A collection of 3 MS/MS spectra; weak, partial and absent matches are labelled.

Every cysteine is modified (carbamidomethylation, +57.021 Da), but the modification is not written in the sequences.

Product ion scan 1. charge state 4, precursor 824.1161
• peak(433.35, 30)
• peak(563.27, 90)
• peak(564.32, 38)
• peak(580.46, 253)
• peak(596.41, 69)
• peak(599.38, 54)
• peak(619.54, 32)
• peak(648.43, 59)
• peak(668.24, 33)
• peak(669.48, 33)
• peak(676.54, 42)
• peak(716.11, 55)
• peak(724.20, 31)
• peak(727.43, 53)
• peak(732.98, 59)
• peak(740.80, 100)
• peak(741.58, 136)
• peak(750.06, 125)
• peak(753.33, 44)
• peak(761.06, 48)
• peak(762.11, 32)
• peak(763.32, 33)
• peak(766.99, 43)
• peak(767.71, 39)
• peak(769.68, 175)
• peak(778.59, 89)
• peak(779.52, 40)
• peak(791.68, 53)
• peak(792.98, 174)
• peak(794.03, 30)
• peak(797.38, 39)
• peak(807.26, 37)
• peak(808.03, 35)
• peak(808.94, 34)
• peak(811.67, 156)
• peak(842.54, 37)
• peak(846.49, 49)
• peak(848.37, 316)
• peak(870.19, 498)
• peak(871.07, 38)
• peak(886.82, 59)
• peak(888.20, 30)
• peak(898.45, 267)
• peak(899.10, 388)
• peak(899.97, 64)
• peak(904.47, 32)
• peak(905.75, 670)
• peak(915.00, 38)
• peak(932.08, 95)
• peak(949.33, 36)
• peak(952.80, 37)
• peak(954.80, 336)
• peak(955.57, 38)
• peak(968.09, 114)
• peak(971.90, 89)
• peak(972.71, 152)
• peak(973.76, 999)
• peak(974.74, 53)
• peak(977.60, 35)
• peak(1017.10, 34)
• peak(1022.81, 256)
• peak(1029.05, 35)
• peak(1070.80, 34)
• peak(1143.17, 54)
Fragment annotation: b6-NH3+ (563.27), b6-NH3+ 13C (564.32), y18+++ or b6+ (580.46), y6+ (596.41), b16++ (750.06), b17-H2O++ or b17-NH3++ (769.68), b17++ (778.59), y16++ (792.98), y27+++ (848.37), y18++ (870.19), y19++ (898.45), y29+++ (905.75), y30+++ (954.80), y20++ (971.90), y31+++ or b31+++ (973.76), y32+++ (1022.81), y21++ (1029.05), y25++ (1143.17)
Putative peptide: GGNFGFGDSR(me)GGGGNFGPGPGSNFR(me)GGSDGYGSGR, probability 35%; else none of these, probability 65%

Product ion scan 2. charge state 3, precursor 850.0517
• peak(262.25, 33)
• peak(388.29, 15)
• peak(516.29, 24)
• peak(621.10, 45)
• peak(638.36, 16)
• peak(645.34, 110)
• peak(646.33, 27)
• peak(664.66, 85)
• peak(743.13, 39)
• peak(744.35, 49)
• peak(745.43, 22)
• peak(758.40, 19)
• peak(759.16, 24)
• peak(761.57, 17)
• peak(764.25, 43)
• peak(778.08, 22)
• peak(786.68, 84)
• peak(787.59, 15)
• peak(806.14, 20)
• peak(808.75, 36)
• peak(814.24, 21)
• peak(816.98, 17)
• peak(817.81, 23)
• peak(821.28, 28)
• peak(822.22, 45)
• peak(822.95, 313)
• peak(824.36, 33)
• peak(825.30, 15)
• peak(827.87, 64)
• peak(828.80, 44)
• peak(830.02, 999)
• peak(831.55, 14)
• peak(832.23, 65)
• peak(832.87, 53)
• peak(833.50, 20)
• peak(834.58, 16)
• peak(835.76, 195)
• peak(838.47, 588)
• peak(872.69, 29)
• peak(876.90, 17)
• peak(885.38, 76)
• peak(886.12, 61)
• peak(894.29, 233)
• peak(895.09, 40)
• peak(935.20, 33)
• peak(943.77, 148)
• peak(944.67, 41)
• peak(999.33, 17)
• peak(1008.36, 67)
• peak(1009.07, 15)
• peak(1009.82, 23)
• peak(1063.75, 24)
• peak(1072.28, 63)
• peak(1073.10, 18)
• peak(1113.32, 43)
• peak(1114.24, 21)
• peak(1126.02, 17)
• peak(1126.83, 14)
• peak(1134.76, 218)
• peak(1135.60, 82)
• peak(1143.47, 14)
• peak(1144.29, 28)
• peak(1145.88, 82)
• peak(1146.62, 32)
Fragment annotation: none made
Putative peptide: unassigned

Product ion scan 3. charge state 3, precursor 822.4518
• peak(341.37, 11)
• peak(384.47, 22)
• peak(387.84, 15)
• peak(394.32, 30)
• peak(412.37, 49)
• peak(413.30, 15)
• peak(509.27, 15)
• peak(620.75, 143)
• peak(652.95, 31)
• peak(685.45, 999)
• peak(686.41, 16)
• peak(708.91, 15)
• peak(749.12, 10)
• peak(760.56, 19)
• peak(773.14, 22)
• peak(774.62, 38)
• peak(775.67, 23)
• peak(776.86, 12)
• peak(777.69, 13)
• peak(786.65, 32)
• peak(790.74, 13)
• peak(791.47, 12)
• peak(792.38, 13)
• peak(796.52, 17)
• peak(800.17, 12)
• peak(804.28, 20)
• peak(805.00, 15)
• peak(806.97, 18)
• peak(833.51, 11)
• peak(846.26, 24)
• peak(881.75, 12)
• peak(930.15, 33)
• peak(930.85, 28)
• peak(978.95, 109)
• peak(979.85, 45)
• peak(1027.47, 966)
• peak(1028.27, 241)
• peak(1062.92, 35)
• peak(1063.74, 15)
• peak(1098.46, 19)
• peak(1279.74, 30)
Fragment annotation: b5-H2O+ (394.32), b5+ (412.37), b5+ 13C (413.30), y18+++ (620.75), y20+++ or b8-H2O+ (685.45), b18++ (846.26), y18++ (930.85), y19++ (978.95), y20++ (1027.47), y21++ (1062.92)
Putative peptide: APTAAPPPPPPSRPSVAVPPPPPN(deam)R, probability 65%; else none of these, probability 35%

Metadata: The biological source of the sample is Homo sapiens. The enzyme used for digestion was trypsin. The instrument in this experiment was LTQ Orbitrap Velos; ions were fragmented by CID. Expect fragment mass errors of up to 0.5 m/z.